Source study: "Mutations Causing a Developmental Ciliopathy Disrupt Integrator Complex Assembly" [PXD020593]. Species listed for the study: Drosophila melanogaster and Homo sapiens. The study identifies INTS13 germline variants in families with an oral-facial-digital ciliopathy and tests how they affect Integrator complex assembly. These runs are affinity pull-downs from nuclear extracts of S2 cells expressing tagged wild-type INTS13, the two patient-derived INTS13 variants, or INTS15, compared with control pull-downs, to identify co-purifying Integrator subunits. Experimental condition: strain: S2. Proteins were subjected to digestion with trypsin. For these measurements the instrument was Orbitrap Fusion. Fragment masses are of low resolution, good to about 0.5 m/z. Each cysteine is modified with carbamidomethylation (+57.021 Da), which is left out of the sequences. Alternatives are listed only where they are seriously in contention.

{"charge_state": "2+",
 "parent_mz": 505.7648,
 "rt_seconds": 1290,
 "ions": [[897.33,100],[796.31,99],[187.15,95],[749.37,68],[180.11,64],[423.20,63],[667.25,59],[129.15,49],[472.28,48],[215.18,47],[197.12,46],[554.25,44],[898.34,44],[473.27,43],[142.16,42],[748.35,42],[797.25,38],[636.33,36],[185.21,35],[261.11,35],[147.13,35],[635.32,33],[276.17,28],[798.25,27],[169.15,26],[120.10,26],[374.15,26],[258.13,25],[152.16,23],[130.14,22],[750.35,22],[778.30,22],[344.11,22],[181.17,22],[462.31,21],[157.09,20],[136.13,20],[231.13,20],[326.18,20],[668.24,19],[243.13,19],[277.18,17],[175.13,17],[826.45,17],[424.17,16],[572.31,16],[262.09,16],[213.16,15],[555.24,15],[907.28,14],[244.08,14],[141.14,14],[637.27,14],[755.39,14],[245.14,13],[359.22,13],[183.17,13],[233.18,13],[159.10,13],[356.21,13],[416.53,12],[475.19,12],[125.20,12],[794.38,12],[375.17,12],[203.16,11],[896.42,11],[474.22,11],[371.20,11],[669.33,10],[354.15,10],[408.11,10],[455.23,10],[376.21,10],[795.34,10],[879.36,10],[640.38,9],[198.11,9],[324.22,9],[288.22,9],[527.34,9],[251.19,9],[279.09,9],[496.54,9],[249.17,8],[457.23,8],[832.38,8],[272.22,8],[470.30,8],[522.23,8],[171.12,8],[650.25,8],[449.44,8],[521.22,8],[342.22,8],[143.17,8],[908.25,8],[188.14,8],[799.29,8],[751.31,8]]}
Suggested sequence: LTELMFEK
Confidence: 99%
Chemical formula: C46H75N9O14S | Calculated monoisotopic mass: 1009.5154 Da | Mass error: -0.4 ppm | Matched intensity: 40% | Protein match: Brahma associated protein 55kD (Bap55, Q7K012) | Residues: 141-148 | Species: Drosophila melanogaster | Neutral mass: 1009.515 Da
Ions assigned: 147.13 is y1 | 276.17 is y2 | 423.20 is y3 | 554.25 is y4 | 667.25 is y5 | 796.31 is y6 | 897.33 is y7 | 215.18 is b2 | 344.11 is b3 | 457.23 is b4 | 129.15 is y1-18 | 258.13 is y2-18 | 197.12 is b2-18 | 326.18 is b3-18 | 187.15 is a2 | 120.10 is imm F | 424.17 is y3 M+1 | 555.24 is y4 M+1 | 668.24 is y5 M+1 | 797.25 is y6 M+1 | 898.34 is y7 M+1